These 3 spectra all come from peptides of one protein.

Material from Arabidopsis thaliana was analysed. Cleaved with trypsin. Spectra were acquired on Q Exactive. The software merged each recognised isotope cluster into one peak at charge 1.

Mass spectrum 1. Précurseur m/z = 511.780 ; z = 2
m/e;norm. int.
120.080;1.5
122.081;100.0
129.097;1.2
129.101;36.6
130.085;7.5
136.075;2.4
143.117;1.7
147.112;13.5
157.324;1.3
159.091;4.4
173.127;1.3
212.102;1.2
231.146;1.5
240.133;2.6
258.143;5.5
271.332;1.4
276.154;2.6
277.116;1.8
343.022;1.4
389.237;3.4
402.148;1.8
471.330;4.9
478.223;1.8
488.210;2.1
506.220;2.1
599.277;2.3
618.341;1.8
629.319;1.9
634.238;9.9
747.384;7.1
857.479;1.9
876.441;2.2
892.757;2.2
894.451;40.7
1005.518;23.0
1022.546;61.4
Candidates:
1) KFEQTIEK, probability 99%
Annotation: imm F (120.080) | y1-H2O (129.101) | y1-NH3 (130.085) | y1 (147.112) | y2-H2O (258.143) | y2 (276.154) | y3 (389.237) | int FEQT (506.220) | y5 (618.341) | y6 (747.384) | b7 (876.441) | y7 (894.451) | precursor (1022.546)

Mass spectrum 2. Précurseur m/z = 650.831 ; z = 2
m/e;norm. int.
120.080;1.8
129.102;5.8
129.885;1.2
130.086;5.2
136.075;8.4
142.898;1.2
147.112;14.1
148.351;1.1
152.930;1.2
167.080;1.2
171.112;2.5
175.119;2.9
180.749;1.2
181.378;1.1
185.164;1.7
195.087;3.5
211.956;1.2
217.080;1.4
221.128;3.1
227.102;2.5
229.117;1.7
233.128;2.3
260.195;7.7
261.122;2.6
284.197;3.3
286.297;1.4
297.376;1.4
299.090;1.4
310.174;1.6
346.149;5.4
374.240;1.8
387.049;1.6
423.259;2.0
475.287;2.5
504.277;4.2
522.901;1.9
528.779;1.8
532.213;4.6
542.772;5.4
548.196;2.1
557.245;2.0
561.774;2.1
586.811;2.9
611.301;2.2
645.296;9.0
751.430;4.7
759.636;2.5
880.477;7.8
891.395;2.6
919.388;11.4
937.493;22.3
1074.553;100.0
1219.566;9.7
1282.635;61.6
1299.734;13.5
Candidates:
1) EPHGEIYTNLK, probability 99%
Annotation: y1-H2O (129.102) | y1-NH3 (130.086) | imm Y (136.075) | y1 (147.112) | int HG (195.087) | b2 (227.102) | y2 (260.195) | b3-H2O (346.149) | y3 (374.240) | y4 (475.287) | y9-H2O(2+) (528.779) | b5-H2O (532.213) | b6-H2O (645.296) | y6 (751.430) | y7 (880.477) | y8 (937.493) | y9 (1074.553)

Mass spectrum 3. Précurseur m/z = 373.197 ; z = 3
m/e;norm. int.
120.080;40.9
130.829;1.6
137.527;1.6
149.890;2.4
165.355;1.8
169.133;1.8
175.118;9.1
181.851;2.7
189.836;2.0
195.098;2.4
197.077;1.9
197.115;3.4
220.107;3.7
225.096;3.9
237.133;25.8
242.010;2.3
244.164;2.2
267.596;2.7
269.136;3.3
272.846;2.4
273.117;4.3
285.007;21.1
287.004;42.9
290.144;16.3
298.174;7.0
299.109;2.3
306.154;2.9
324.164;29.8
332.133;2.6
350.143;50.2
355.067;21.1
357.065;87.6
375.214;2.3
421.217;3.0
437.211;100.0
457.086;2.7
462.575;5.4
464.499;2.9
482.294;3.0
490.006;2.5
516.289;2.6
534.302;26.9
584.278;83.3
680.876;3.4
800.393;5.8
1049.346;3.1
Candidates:
1) VHSPLFFDR, probability 99%
Annotation: imm F (120.080) | y1 (175.118) | int HS (225.096) | b2 (237.133) | y2-NH3 (273.117) | y2 (290.144) | int SPL (298.174) | b3-H2O (306.154) | b3 (324.164) | b4 (421.217) | y3 (437.211) | b5-H2O (516.289) | b5 (534.302) | y4 (584.278)

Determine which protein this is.
Protein TIC 214 (TIC214, P56785).